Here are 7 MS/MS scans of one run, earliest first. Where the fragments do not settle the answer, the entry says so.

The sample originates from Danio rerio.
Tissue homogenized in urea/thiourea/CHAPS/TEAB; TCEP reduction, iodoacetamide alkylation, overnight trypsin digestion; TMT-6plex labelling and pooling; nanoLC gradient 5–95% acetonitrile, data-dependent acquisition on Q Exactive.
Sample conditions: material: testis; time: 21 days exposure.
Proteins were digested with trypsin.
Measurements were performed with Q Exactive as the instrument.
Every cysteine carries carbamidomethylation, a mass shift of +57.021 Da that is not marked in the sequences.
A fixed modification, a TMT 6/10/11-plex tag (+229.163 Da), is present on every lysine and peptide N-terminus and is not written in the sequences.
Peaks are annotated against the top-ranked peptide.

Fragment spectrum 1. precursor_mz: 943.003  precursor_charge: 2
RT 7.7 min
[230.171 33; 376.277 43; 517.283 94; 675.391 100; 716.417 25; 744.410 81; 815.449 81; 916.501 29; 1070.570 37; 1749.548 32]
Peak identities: {"tag ion": 230.171, "y1": 376.277, "b3": 517.283, "y4": 675.391, "a6": 716.417, "b6": 744.410, "b7": 815.449, "y7": 916.501, "y9": 1070.570}
ID: TGEVGAAGPP(+15.99)GAP(+15.99)GEK [40%] or anything else [60%]

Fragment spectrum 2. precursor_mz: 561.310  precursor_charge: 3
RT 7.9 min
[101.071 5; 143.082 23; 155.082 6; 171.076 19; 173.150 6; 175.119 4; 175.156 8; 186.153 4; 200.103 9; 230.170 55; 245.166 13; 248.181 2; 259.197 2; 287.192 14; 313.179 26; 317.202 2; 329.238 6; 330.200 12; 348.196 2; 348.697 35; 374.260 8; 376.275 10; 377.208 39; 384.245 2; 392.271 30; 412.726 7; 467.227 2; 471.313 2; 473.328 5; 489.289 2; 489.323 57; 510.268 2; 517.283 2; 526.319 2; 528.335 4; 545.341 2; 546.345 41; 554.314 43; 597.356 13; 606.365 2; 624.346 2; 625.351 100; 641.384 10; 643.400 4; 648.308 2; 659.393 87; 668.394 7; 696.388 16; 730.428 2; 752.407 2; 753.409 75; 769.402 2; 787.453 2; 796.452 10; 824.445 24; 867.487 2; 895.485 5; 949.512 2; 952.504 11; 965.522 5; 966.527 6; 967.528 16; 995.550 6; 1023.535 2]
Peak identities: {"int(AA)": 143.082, "int(P(+15.99)G)": 171.076, "int(GAA)": 200.103, "tag ion": 230.170, "y2 2+": 245.166, "a1": 259.197, "b1": 287.192, "y4 2+": 330.200, "y1": 376.275, "b2": 384.245, "int(PP(+15.99)GAAG)": 467.227, "y2-H2O": 471.313, "y2": 489.323, "a4": 526.319, "y3-H2O": 528.335, "y3": 546.345, "b4": 554.314, "a5": 597.356, "b5": 625.351, "y4-H2O": 641.384, "y4": 659.393, "a6": 668.394, "b6": 696.388, "y5": 730.428, "b7": 753.409, "y6": 787.453, "a8": 796.452, "b8": 824.445, "a9": 867.487, "b9": 895.485, "b10": 952.504, "a11": 995.550, "b11": 1023.535}
ID: GPP(+15.99)GAAGAAGAP(+15.99)GP(+15.99)K [75%] or anything else [25%]

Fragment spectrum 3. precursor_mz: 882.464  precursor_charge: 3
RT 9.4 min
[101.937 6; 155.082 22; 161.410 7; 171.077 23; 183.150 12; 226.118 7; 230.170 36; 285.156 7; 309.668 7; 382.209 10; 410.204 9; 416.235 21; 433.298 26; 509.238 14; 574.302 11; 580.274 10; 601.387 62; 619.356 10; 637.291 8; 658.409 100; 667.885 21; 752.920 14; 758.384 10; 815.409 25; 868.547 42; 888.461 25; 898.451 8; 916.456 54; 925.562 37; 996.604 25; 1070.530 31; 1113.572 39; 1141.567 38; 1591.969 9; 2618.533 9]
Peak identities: {"int(GP)": 155.082, "int(P(+15.99)G)": 171.077, "int(PGA)": 226.118, "tag ion": 230.170, "int(PP(+15.99)GAA)": 410.204, "b2": 416.235, "y2": 433.298, "int(P(+15.99)GPP(+15.99)GA)": 509.238, "b4": 574.302, "y4": 601.387, "y12 2+": 619.356, "y5": 658.409, "y13 2+": 667.885, "y15 2+": 752.920, "b6": 758.384, "b7": 815.409, "y7": 868.547, "a8": 888.461, "b8-H2O": 898.451, "b8": 916.456, "y8": 925.562, "y9": 996.604, "b10": 1070.530, "a11": 1113.572, "b11": 1141.567}
ID: GETGPSGTPGAP(+15.99)GPP(+15.99)GAAGPIGPAGK [70%] or anything else [30%]

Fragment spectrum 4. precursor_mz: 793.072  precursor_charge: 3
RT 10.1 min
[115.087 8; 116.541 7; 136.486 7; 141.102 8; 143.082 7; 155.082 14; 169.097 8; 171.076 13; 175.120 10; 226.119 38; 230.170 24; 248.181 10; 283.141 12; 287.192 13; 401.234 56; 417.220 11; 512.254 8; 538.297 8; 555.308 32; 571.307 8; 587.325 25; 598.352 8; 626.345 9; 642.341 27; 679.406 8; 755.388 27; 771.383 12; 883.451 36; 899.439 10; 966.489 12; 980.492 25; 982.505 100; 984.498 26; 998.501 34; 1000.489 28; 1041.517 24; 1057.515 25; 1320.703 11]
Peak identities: {"int(PA-CO)": 141.102, "int(P(+15.99)G-CO)": 143.082, "int(GP)": 155.082, "int(PA)": 169.097, "int(P(+15.99)G)": 171.076, "y1": 175.120, "int(PQ)": 226.119, "tag ion": 230.170, "int(GPQ)": 283.141, "b1": 287.192, "b2": 401.234, "y4": 417.220, "b4": 571.307, "y6": 587.325, "b5": 642.341, "b6": 771.383, "b8": 899.439, "y10": 982.505, "b9": 1000.489, "b10": 1057.515, "y14": 1320.703}
ID: GNP(+15.99)GAEGATGPAGIP(+15.99)GPQGIGGQR [25%] or GNPGAEGATGP(+15.99)AGIP(+15.99)GPQGIGGQR [10%] or GNPGAEGATGPAGIP(+15.99)GP(+15.99)QGIGGQR [5%] or anything else [60%]

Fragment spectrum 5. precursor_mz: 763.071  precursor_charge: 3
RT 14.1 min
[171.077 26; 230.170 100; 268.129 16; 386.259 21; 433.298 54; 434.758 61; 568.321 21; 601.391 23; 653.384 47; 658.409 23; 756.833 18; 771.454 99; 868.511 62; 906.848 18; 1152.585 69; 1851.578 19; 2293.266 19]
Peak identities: {"int(P(+15.99)G)": 171.077, "tag ion": 230.170, "int(GPP(+15.99))": 268.129, "b2": 386.259, "y2": 433.298, "y7 2+": 434.758, "y10 2+": 568.321, "y4": 601.391, "b5": 653.384, "y5": 658.409, "y6": 771.454, "y7": 868.511, "b11": 1152.585}
ID: VGPP(+15.99)GPSGNSGPP(+15.99)GPP(+15.99)GPAGK [35%] or anything else [65%]

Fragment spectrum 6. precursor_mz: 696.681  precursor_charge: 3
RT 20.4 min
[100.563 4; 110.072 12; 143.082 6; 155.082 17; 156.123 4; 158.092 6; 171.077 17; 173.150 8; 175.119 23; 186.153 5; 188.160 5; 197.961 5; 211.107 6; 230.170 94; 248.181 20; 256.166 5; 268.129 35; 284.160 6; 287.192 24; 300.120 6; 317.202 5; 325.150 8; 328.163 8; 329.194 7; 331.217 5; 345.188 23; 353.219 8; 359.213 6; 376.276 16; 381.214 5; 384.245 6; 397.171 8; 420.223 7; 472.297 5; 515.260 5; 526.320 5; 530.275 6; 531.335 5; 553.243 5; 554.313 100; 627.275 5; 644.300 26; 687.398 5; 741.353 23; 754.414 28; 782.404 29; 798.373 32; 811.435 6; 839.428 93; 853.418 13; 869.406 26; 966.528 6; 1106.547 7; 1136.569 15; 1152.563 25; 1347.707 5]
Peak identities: {"int(P(+15.99)G-CO)": 143.082, "int(GP)": 155.082, "y1-NH3": 158.092, "int(P(+15.99)G)": 171.077, "y1": 175.119, "int(PP(+15.99))": 211.107, "tag ion": 230.170, "int(PP(+15.99)G)": 268.129, "int(P(+15.99)GL)": 284.160, "b1": 287.192, "int(P(+15.99)GE)": 300.120, "int(GPP(+15.99)G)": 325.150, "y3-NH3": 328.163, "y3": 345.188, "int(PP(+15.99)GL)": 381.214, "b2": 384.245, "int(PP(+15.99)GE)": 397.171, "a4": 526.320, "int(PP(+15.99)GPMG)": 553.243, "b4": 554.313, "y6-NH3": 627.275, "y6": 644.300, "y7": 741.353, "a6": 754.414, "b6": 782.404, "y8": 798.373, "a7": 811.435, "b7": 839.428, "y9": 869.406, "b10": 1106.547, "y12": 1152.563}
ID: GPP(+15.99)GPMGPP(+15.99)GLAGPP(+15.99)GEP(+15.99)GR [70%] or anything else [30%]

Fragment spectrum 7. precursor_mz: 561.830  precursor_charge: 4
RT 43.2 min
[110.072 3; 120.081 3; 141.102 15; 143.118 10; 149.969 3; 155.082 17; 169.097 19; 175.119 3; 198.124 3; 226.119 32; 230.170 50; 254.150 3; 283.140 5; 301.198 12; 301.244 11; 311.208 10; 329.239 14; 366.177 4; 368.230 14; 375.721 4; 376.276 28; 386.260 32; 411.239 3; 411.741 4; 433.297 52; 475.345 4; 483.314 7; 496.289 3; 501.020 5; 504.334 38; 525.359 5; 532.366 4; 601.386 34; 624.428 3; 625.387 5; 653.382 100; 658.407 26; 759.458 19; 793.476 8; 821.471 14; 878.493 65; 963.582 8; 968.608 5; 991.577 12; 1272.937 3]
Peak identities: {"int(PA-CO)": 141.102, "int(GP)": 155.082, "int(PA)": 169.097, "int(GPA)": 226.119, "tag ion": 230.170, "int(VGP)": 254.150, "int(GPAG)": 283.140, "y4 2+": 301.198, "a1": 301.244, "b1": 329.239, "y1": 376.276, "b2": 386.260, "y2": 433.297, "b3": 483.314, "y3": 504.334, "y4": 601.386, "a5": 625.387, "b5": 653.382, "y5": 658.407, "y6": 759.458, "a7": 793.476, "b7": 821.471, "b8": 878.493, "a9": 963.582, "b9": 991.577}
ID: VGPP(+15.99)GPAGIVGPAGLTGPAGK [75%] or anything else [25%]